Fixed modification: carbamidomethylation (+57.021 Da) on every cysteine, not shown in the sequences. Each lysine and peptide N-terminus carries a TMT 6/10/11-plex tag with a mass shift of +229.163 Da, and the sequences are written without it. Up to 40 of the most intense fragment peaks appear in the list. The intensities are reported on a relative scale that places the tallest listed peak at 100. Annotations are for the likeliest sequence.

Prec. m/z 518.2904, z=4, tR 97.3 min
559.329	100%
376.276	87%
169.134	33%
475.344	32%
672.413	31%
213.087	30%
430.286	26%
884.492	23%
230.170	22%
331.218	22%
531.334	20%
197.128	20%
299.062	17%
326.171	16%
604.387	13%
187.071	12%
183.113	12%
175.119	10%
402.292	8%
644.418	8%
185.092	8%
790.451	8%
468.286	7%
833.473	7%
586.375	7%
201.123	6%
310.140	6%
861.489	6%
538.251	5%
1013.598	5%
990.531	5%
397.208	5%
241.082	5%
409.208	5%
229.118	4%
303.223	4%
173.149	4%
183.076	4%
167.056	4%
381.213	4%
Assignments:
y1 +K: 376.276
y2 +V: 475.344
y3 +E: 604.387
y5 +GE: 790.451
y6 +A: 861.489
y7 +E: 990.531
b1 +T: 331.218
b2 +V: 430.286
b3 +E: 559.329
b4 +I: 672.413
b6 +PD: 884.492
y3-H2O: 586.375
a1: 303.223
a2: 402.292
a3: 531.334
a4: 644.418
int. PV-CO: 169.134
int. PD-CO: 185.092
int. GE: 187.071
int. PV: 197.128
int. VE-CO: 201.123
int. PD: 213.087
int. VE: 229.118
int. PDP: 310.140
int. IPD: 326.171
int. PVEA: 397.208
int. PDPV: 409.208
int. PDPVE: 538.251
whole tag: 230.170
Top hit: TVEIPDPVEAGEEVK (firm)
Elemental formula: C86[13C]8H154N18[15N]2O31 | Share of listed intensity explained: 88% | Bonds covered: 11 of 14 | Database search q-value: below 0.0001 | Protein's organism: Homo sapiens | Order taken from the database: P5-D6, P7-V8, G11-E12

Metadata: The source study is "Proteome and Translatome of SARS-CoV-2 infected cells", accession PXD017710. Taxon: Homo sapiens. Digested with trypsin. MS2 spectra: HCD, acquired on Q Exactive HF.